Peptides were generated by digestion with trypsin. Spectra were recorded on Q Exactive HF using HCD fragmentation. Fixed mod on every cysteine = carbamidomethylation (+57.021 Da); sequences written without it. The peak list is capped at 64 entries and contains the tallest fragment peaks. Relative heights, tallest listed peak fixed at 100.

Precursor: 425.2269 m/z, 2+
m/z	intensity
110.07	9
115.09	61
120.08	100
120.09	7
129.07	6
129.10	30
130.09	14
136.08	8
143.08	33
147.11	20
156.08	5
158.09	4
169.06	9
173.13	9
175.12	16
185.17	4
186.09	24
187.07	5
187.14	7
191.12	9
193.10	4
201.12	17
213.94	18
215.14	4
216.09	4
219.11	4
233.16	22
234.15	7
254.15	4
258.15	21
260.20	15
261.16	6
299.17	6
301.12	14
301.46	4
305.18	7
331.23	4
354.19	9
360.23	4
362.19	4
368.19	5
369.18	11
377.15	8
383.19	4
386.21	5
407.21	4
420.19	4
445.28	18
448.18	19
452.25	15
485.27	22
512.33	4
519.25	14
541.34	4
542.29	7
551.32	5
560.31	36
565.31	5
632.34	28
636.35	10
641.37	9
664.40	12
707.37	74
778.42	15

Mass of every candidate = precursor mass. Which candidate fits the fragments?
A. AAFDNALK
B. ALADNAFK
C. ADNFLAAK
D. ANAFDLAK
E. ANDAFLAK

A (AAFDNALK).

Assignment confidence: 99%
Ion assignments: 115.09 a2, 120.08 imm. F, 129.10 y1-H2O, 130.09 y1-NH3, 143.08 b2, 147.11 y1, 158.09 internal NA-CO, 186.09 internal NA, 191.12 internal AF-CO, 219.11 internal AF, 260.20 y2, 299.17 internal NAL, 301.12 internal DNA, 331.23 y3, 354.19 y6^2+, 377.15 internal FDN, 445.28 y4, 448.18 internal AFDN, 542.29 y5-H2O, 560.31 y5, 707.37 y6, 778.42 y7